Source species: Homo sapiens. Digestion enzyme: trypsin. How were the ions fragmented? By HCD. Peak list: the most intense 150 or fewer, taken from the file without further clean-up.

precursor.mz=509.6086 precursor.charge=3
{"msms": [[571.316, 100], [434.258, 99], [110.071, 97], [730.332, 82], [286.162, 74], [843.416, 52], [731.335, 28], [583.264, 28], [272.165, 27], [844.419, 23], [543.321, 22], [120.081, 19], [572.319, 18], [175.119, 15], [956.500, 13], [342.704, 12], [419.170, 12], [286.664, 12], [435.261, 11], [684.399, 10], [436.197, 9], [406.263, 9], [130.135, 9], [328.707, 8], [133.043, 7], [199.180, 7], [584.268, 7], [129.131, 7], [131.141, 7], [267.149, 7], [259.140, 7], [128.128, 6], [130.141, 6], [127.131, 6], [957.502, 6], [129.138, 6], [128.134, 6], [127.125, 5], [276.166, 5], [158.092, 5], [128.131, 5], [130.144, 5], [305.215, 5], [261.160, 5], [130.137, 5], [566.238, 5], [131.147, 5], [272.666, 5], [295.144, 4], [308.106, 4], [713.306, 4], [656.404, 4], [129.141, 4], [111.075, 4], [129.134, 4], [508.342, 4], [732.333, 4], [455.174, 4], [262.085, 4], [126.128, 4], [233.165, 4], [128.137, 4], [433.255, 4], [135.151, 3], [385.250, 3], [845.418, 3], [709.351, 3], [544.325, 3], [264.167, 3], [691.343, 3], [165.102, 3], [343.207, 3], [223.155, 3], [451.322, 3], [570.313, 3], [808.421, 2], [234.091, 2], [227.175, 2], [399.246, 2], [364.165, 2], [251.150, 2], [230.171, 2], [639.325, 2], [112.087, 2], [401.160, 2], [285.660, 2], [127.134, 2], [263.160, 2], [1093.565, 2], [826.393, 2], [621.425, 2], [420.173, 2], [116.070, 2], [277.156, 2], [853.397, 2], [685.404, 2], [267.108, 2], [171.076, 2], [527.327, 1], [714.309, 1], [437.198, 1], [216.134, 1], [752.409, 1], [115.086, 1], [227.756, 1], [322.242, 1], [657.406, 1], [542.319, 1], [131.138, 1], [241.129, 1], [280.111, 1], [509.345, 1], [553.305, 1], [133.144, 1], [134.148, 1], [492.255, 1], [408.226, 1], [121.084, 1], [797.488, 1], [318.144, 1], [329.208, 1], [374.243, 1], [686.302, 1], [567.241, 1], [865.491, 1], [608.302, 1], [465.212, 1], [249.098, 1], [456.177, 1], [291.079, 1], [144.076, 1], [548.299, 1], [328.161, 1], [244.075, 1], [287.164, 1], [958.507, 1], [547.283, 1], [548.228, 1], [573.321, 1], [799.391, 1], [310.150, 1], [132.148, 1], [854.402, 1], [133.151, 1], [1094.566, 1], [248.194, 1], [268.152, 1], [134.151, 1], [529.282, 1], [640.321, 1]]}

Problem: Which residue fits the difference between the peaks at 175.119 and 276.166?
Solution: The residue mass of threonine (T) is 101.048, which matches the gap of 101.047.

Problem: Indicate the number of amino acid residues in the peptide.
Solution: 9 amino acid residues.

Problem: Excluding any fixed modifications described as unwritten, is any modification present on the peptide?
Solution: Yes, the peptide has a TMTpro tag on the N-terminus and carbamidomethylation on C7.

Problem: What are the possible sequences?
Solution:
- [TMTpro]-EHLIFFC[Carbamidomethyl]TR (near certain)

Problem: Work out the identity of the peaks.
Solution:
175.12: y(1)
276.17: y(2)
436.20: y(3)
583.26: y(4)
730.33: y(5)
843.42: y(6)
956.50: y(7)
1093.57: y(8)
547.28: y(8)++
434.26: b(1)
571.32: b(2)
286.16: b(2)++
684.40: b(3)
342.70: b(3)++
797.49: b(4)
399.25: b(4)++
158.09: y(1)-NH3
259.14: y(2)-NH3
419.17: y(3)-NH3
566.24: y(4)-NH3
713.31: y(5)-NH3
826.39: y(6)-NH3
553.31: b(2)-H2O
277.16: b(2)-H2O++
406.26: a(1)
543.32: a(2)
656.40: a(3)
199.18: int(LI-CO)
223.16: int(HL-CO)
227.18: int(LI)
233.17: int(IF-CO)
234.09: int(C[Carbamidomethyl]T-CO)
244.08: int(C[Carbamidomethyl]T-H2O)
251.15: int(HL)
261.16: int(IF)
262.09: int(C[Carbamidomethyl]T)
267.15: int(FF-CO)
280.11: int(FC[Carbamidomethyl]-CO)
295.14: int(FF)
308.11: int(FC[Carbamidomethyl])
374.24: int(LIF)
408.23: int(IFF)
455.17: int(FFC[Carbamidomethyl])
110.07: immonium H
112.09: immonium R-NH3
120.08: immonium F
133.04: immonium C(cam)
305.22: cleaved tag
126.13: reporter
127.13: reporter
127.13: reporter
127.13: reporter
128.13: reporter
128.13: reporter
128.13: reporter
128.14: reporter
129.13: reporter
129.13: reporter
129.14: reporter
129.14: reporter
130.14: reporter
130.14: reporter
130.14: reporter
130.14: reporter
131.14: reporter
131.14: reporter
131.15: reporter
132.15: reporter
133.14: reporter
133.15: reporter
134.15: reporter
134.15: reporter
135.15: reporter
111.08: immonium H isotope
121.08: immonium F isotope
268.15: int(FF-CO) isotope
286.66: b(2)++ isotope
287.16: b(2)++ 2nd isotope
343.21: b(3)++ isotope
420.17: y(3)-NH3 isotope
435.26: b(1) isotope
437.20: y(3) isotope
456.18: int(FFC[Carbamidomethyl]) isotope
544.33: a(2) isotope
567.24: y(4)-NH3 isotope
572.32: b(2) isotope
573.32: b(2) 2nd isotope
584.27: y(4) isotope
657.41: a(3) isotope
685.40: b(3) isotope
714.31: y(5)-NH3 isotope
731.34: y(5) isotope
732.33: y(5) 2nd isotope
844.42: y(6) isotope
845.42: y(6) 2nd isotope
957.50: y(7) isotope
958.51: y(7) 2nd isotope
1094.57: y(8) isotope

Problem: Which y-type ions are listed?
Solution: y1, y2, y3, y4, y5, y6, y7 and y8.

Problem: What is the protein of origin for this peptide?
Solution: Natural cytotoxicity triggering receptor 3 ligand 1 (NCR3LG1, Q68D85), residues 316 to 324.